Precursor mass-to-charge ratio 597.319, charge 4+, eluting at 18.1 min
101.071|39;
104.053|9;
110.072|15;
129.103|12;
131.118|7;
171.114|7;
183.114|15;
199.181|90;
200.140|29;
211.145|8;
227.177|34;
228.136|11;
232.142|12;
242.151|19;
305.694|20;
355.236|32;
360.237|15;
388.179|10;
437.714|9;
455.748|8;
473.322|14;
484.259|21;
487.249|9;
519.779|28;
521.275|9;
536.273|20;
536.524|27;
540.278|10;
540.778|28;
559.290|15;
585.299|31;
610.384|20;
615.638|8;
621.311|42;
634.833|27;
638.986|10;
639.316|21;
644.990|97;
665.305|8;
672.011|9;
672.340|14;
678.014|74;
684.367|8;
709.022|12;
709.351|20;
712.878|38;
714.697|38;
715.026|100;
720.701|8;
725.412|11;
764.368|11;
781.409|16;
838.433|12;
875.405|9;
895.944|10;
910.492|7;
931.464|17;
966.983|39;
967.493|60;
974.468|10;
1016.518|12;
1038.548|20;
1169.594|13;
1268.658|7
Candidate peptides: {"LLQVAADNHGVVMAGGQDHLKGR": 0.99}
Elemental formula: C101H168N34O31S
Monoisotopic mass: 2385.2335 Da
Share of listed intensity explained: 72%
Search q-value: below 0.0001
Protein: Aminotransferase, class V (DVU_0494, Q72ES5)
Species: Nitratidesulfovibrio vulgaris
Order not shown by the fragments: G16-Q17, G22-R23
Identified fragments: 101.071 imm(Q); 104.053 imm(M); 110.072 imm(H); 171.114 internal VA; 199.181 a2; 200.140 internal QV-CO; 227.177 b2; 228.136 internal QV; 232.142 y2; 242.151 internal LQ; 305.694 y5^2; 355.236 b3; 360.237 y3; 455.748 y8^2; 473.322 y4; 484.259 y9^2; 519.779 y10^2; 521.275 y15^3; 540.778 y21^4; 559.290 y16^3; 585.299 y11^2; 610.384 y5; 621.311 y18^3; 634.833 y12^2; 644.990 y19^3; 678.014 y20^3; 684.367 y13^2; 712.878 y14^2; 720.701 y21^3; 725.412 y6; 781.409 y15^2; 838.433 y16^2; 895.944 y17^2; 910.492 y8; 931.464 y18^2; 966.983 y19^2; 967.493 y19^2 13C; 1016.518 y20^2; 1038.548 y10; 1169.594 y11; 1268.658 y12

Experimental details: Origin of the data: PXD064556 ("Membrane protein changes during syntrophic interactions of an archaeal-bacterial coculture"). Species in the dataset: Nitratidesulfovibrio vulgaris str. Hildenborough and Methanococcus maripaludis S2. Sample conditions: material: whole cells; medium: CCMA medium, anaerobic, 37 °C; time: stationary phase. Proteins were cut into peptides with trypsin. Tandem mass spectra were obtained on Orbitrap Exploris 480 by means of HCD fragmentation.